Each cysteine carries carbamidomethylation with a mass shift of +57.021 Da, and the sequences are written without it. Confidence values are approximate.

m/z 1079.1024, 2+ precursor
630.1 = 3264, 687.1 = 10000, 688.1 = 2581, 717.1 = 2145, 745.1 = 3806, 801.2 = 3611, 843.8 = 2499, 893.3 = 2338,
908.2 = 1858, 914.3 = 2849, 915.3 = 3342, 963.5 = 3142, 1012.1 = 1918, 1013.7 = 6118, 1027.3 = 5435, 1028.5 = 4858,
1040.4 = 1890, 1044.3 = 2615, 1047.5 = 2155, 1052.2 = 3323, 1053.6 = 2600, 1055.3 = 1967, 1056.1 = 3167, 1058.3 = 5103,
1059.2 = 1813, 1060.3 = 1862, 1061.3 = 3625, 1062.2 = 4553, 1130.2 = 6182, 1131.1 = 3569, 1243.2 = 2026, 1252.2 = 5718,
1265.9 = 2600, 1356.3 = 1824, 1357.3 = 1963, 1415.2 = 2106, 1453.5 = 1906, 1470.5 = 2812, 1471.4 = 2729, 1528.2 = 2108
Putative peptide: IVAAYLLAVLGGNTNPSAGDLK, 60%
Measured neutral mass: 2156.190 Da
Explained peaks: 687.1 = y7, 688.1 = y7 iso1, 801.2 = y8, 914.3 = b9, 1027.3 = b10, 1055.3 = y11-H2O, 1130.2 = y12, 1131.1 = y12 iso1, 1243.2 = y13, 1453.5 = b15-NH3, 1470.5 = b15, 1471.4 = b15 iso1

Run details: Proteolytic enzyme: trypsin. Note that fragmentation was by CID. Fragments were measured at unit resolution, so match them within 0.5 m/z.